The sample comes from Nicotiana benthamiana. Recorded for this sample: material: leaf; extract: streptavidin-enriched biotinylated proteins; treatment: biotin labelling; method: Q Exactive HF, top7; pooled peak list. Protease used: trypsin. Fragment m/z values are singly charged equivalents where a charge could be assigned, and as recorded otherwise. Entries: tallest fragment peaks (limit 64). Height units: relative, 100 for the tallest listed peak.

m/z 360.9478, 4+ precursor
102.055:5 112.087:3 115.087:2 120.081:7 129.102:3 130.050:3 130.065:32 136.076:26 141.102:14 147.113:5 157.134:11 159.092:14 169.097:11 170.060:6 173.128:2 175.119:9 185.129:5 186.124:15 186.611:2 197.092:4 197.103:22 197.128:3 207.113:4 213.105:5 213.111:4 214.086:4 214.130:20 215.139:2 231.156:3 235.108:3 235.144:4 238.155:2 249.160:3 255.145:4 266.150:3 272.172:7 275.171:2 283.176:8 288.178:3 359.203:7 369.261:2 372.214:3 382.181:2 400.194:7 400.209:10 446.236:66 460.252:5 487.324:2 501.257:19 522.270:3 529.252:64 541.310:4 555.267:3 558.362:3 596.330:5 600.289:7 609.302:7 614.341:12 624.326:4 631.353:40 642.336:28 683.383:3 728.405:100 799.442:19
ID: GRWELAPK(+57.02)SSPR 90%
Mass error: -0.9 ppm; Intensity explained: 71%; Precursor neutral mass: 1439.762 Da
Marked peaks: imm. E at 102.055, imm. R-17 at 112.087, int(AP-28) at 141.102, int(LA-28) at 157.134, imm. W at 159.092, int(AP) at 169.097, y1 at 175.119, int(LA) at 185.129, b2-17 at 197.103, b2 at 214.130, y2-17 at 255.145, y2 at 272.172, int(PK(+57.02)) at 283.176, y3 at 359.203, a3 at 372.214, b3 at 400.209, y4 at 446.236, a4 at 501.257, b4 at 529.252, a5 at 614.341, b5-18 at 624.326, y5 at 631.353, b5 at 642.336, y6 at 728.405, y7 at 799.442